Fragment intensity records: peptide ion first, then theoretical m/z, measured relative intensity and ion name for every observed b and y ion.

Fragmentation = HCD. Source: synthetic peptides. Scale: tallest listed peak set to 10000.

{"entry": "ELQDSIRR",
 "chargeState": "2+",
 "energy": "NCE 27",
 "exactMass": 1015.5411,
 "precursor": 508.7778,
 "productMz": [175.119, 243.134, 266.172, 323.685, 331.220, 371.193, 387.714, 444.257, 486.219, 531.336, 573.251, 646.363, 774.422, 842.437],
 "int": [4900, 1100, 8999, 900, 200, 400, 3301, 10000, 1801, 5298, 200, 1500, 1300, 3999],
 "label": ["y1", "b2", "y4++", "y5++", "y2", "b3", "y6++", "y7++", "b4", "y4", "b5", "y5", "y6", "b7"]}

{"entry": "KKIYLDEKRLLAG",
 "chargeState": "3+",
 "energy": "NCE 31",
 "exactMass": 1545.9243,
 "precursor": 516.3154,
 "productMz": [129.102, 147.076, 257.197, 260.160, 323.718, 329.224, 370.281, 381.231, 393.745, 445.753, 451.259, 507.801, 529.346, 533.345, 587.851, 589.332, 644.393, 645.874, 657.441, 700.935, 709.922, 736.453, 761.456, 786.483, 890.498, 901.510, 1014.594, 1177.658],
 "int": [6699, 1899, 900, 200, 200, 1500, 500, 300, 9399, 200, 700, 1300, 1200, 400, 400, 3701, 500, 9702, 1000, 1300, 10000, 300, 3401, 800, 400, 1500, 900, 1000],
 "label": ["b2++", "y2", "b2", "y3", "b5++", "y6++", "b3", "b6++", "y7++", "b7++", "y8++", "y9++", "y5", "b4", "b9++", "y10++", "b10++", "y11++", "y6", "b11++", "y12++", "b12++", "b6", "y7", "b7", "y8", "y9", "y10"]}

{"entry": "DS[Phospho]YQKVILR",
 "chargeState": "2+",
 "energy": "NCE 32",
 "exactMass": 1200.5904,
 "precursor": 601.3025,
 "productMz": [175.119, 283.033, 288.203, 314.729, 378.758, 401.287, 460.290, 500.355, 628.450, 756.509, 919.572],
 "int": [3401, 100, 2200, 200, 500, 5601, 900, 9199, 10000, 5801, 200],
 "label": ["y1", "b2", "y2", "y5++", "y6++", "y3", "y7++", "y4", "y5", "y6", "y7"]}

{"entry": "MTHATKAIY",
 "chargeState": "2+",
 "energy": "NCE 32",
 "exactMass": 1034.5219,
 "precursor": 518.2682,
 "productMz": [182.081, 233.095, 295.165, 370.154, 371.189, 402.224, 427.731, 441.191, 452.748, 494.297, 542.239, 595.345, 666.382, 670.334, 741.371, 803.441, 854.455, 904.489],
 "int": [7202, 900, 1700, 1600, 2000, 10000, 1700, 1400, 2700, 600, 1000, 1000, 3000, 1500, 3701, 2000, 1500, 500],
 "label": ["y1", "b2", "y2", "b3", "b7++", "y7++", "b8++", "b4", "y8++", "y4", "b5", "y5", "y6", "b6", "b7", "y7", "b8", "y8"]}

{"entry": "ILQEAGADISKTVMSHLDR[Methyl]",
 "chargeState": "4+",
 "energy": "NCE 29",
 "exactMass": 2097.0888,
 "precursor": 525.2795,
 "productMz": [189.135, 227.175, 304.162, 355.234, 417.246, 434.240, 472.582, 486.750, 496.261, 515.268, 538.947, 550.798, 554.305, 581.961, 594.314, 624.648, 641.337, 650.856, 662.342, 708.369, 729.387, 743.888, 772.377, 772.903, 807.917, 872.438, 936.468, 972.493],
 "int": [1100, 5400, 800, 1100, 1100, 900, 1100, 1100, 900, 6401, 10000, 1100, 1200, 2800, 4500, 900, 3201, 2400, 2000, 4800, 2700, 1100, 8198, 5298, 8198, 6099, 800, 1200],
 "label": ["y1", "b2", "y2", "b3", "y3", "y11+++", "y12+++", "y8++", "y13+++", "y14+++", "y15+++", "y9++", "y4", "y16+++", "y10++", "y17+++", "y5", "y11++", "y18+++", "y12++", "b14++", "y13++", "y6", "b15++", "y15++", "y16++", "y17++", "y8"]}

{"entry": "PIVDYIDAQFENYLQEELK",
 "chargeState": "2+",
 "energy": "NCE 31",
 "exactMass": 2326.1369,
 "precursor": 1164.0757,
 "productMz": [147.113, 211.144, 260.197, 310.213, 389.239, 425.239, 518.282, 588.303, 646.341, 701.387, 759.425, 816.414, 887.451, 922.488, 1015.509, 1036.531, 1162.578, 1165.573, 1291.620, 1312.642, 1405.663, 1440.701, 1511.738, 1568.727, 1626.765, 1739.849],
 "int": [600, 10000, 1700, 4299, 700, 9702, 2100, 6299, 3201, 1600, 2400, 2400, 1100, 1400, 800, 2200, 200, 2400, 200, 3201, 200, 1600, 2200, 200, 3201, 1100],
 "label": ["y1", "b2", "y2", "b3", "y3", "b4", "y4", "b5", "y5", "b6", "y6", "b7", "b8", "y7", "b9", "y8", "b10", "y9", "b11", "y10", "b12", "y11", "y12", "b13", "y13", "y14"]}

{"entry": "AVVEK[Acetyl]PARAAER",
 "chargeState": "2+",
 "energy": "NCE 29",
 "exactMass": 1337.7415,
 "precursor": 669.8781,
 "productMz": [171.113, 175.119, 270.181, 399.224, 470.770, 535.291, 569.329, 584.825, 770.427, 1164.637],
 "int": [1500, 5601, 1100, 1700, 10000, 500, 600, 800, 600, 5098],
 "label": ["b2", "y1", "b3", "b4", "y8++", "y9++", "b5", "y10++", "y7", "b11"]}

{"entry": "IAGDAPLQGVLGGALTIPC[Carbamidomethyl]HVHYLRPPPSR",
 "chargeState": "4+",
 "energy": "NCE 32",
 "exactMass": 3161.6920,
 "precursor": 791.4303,
 "productMz": [175.119, 185.128, 242.150, 357.177, 428.214, 493.283, 525.267, 539.281, 553.309, 576.975, 611.346, 638.351, 648.353, 679.876, 691.039, 710.046, 747.741, 759.891, 766.409, 799.771, 808.417, 823.431, 842.457, 864.959, 912.502, 915.483, 922.499, 936.181, 971.514, 972.025, 993.531, 1007.544, 1035.583, 1036.055, 1064.565, 1092.605, 1121.107, 1122.617, 1170.641, 1199.152, 1220.663, 1263.182, 1319.724],
 "int": [600, 1600, 500, 600, 600, 100, 100, 1600, 600, 100, 400, 300, 200, 300, 200, 500, 500, 400, 400, 300, 10000, 500, 400, 1200, 1600, 2700, 700, 400, 700, 1400, 300, 700, 300, 1400, 4199, 200, 2800, 300, 400, 1200, 400, 400, 200],
 "label": ["y1", "b2", "b3", "b4", "b5", "y8++", "b6", "y13+++", "y5", "y14+++", "y10++", "b7", "y16+++", "y11++", "y18+++", "y19+++", "y20+++", "y12++", "b8", "y22+++", "y13++", "b9", "y23+++", "y14++", "y25+++", "y15++", "b10", "y26+++", "b20++", "y16++", "y28+++", "y17++", "b11", "y18++", "y19++", "b12", "y20++", "y9", "y21++", "y22++", "b14", "y23++", "y24++"]}

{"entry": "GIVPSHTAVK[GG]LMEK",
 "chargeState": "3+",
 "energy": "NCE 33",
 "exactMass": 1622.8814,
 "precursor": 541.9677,
 "productMz": [147.113, 171.113, 270.181, 276.155, 407.196, 520.280, 585.819, 629.335, 677.861, 692.373, 727.395, 762.418, 861.486, 862.478, 932.523, 1033.571],
 "int": [3401, 5801, 900, 1100, 1000, 1400, 3201, 2000, 10000, 700, 5601, 2400, 1400, 800, 2400, 3601],
 "label": ["y1", "b2", "b3", "y2", "y3", "y4", "y9++", "y10++", "y11++", "b7", "y12++", "y5", "y6", "b9", "y7", "y8"]}

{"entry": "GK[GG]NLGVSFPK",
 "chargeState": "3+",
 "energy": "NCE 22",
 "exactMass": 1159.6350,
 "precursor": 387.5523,
 "productMz": [147.113, 239.637, 244.166, 264.150, 289.171, 292.661, 300.167, 374.224, 391.234, 414.210, 478.266, 527.294, 577.334, 584.315, 634.356, 683.383, 747.440, 861.483],
 "int": [200, 400, 3799, 300, 400, 500, 1100, 300, 900, 5601, 6099, 500, 2600, 2200, 10000, 200, 300, 100],
 "label": ["y1", "y4++", "y2", "b4++", "y5++", "b5++", "b2", "y7++", "y3", "b3", "y4", "b4", "y5", "b5", "y6", "b6", "y7", "y8"]}

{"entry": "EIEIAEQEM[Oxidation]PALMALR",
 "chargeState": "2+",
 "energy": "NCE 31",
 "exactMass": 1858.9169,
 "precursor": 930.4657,
 "productMz": [175.119, 243.134, 288.203, 359.240, 372.177, 485.261, 490.281, 556.298, 603.365, 771.455, 813.399, 918.490, 942.441, 1047.533, 1175.591, 1304.634, 1375.671, 1488.755],
 "int": [1500, 4099, 900, 1700, 6299, 1000, 2700, 600, 700, 10000, 400, 2600, 500, 2800, 3101, 3501, 4500, 1200],
 "label": ["y1", "b2", "y2", "y3", "b3", "b4", "y4", "b5", "y5", "y7", "b7", "y8", "b8", "y9", "y10", "y11", "y12", "y13"]}